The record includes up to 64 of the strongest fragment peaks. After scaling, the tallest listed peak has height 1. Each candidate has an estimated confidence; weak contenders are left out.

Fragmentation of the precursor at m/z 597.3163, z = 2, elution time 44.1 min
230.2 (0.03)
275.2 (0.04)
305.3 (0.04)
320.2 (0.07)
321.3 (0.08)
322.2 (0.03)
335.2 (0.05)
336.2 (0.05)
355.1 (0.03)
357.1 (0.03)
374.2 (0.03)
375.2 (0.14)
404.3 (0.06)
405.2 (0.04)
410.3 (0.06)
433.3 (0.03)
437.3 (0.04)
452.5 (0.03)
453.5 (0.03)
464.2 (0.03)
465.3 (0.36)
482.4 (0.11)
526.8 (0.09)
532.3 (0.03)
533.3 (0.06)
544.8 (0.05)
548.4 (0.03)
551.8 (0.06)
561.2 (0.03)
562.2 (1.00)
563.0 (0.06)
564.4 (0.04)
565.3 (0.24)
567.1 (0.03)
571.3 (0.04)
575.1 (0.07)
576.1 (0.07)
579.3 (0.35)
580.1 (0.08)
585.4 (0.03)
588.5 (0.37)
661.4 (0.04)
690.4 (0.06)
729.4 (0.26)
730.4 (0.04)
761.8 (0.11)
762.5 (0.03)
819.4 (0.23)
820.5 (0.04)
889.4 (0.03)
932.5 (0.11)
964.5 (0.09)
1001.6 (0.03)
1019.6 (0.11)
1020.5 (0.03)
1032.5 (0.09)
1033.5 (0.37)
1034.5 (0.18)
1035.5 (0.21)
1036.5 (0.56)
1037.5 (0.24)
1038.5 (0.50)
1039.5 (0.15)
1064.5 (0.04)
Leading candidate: (tmtpro)-C(cam)PQELSR - probable
Modifications: a TMTpro tag on the N-terminus and carbamidomethylation on C1; Elemental formula: C43[13C]7H85N13[15N]2O16S; Calculated monoisotopic mass: 1192.6195 Da; Precursor mass error: -1.2 ppm; Bonds covered: 6 of 6; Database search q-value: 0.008; Protein match: Condensin complex subunit 1 (NCAPD2, Q15021); Protein's organism: Homo sapiens; Measured neutral mass: 1192.618 Da
Ions assigned: 562.2 b2 | 588.5 prec-H2O++ | 465.3 b1 | 729.4 y6 | 819.4 b4 | 375.2 y3 | 1019.6 b6 | 932.5 b5 | 563.0 b2 M+1 | 690.4 b3 | 820.5 b4 M+1 | 437.3 a1 | 730.4 y6 M+1 | 1020.5 b6 M+1 | 1001.6 b6-H2O | 357.1 y3-H2O

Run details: Material from Homo sapiens was analysed. Recorded for this sample: strain: HEK293; material: streptavidin pulldown of cell lysate; extract: biotinylated proteins (BASU proximity labelling, streptavidin enrichment); mixed conditions: ZIKV sfRNA-BoxB or control RNA motif, Zika virus or mock infection. The protease here was trypsin. Fragment spectra were generated by CID and measured on Q Exactive HF. Fragment tolerance: 0.5 m/z.